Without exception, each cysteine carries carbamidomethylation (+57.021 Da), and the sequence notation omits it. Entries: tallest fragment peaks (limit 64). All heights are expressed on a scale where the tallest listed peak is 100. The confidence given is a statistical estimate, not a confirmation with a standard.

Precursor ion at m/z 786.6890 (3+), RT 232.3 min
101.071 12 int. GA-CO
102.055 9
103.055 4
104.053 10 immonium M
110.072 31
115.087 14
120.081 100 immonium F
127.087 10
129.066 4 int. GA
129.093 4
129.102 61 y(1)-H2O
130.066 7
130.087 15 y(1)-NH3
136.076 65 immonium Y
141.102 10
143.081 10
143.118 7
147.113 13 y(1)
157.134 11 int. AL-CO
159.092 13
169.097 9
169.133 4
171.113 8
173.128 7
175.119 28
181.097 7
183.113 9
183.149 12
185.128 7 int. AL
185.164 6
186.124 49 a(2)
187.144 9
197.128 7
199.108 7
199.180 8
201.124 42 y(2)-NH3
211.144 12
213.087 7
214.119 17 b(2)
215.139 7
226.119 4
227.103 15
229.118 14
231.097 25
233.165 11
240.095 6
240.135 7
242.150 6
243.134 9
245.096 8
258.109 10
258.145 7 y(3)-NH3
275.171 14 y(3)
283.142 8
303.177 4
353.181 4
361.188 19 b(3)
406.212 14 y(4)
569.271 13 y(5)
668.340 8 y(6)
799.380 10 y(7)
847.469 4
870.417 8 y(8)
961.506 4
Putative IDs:
* NVFFSPMSM[+15.9949]SCALAMVYMGAK - low, 50%
* NVFFSPM[+15.9949]SMSCALAMVYMGAK - very low, 35%
The site of the modification is ambiguous.
Taxon: Homo sapiens; Observed mass: 2357.045 Da

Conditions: Biological source: Homo sapiens. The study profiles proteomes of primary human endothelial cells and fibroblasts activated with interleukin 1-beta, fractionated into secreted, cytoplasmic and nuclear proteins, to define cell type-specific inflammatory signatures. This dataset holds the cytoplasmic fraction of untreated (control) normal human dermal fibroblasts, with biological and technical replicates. Experimental condition: material: primary fibroblasts; treatment: untreated control; extract: cytoplasmic fraction; method: LC-MS/MS data-dependent, Q Exactive, label-free. The protease here was trypsin. Fragment ions were generated by HCD.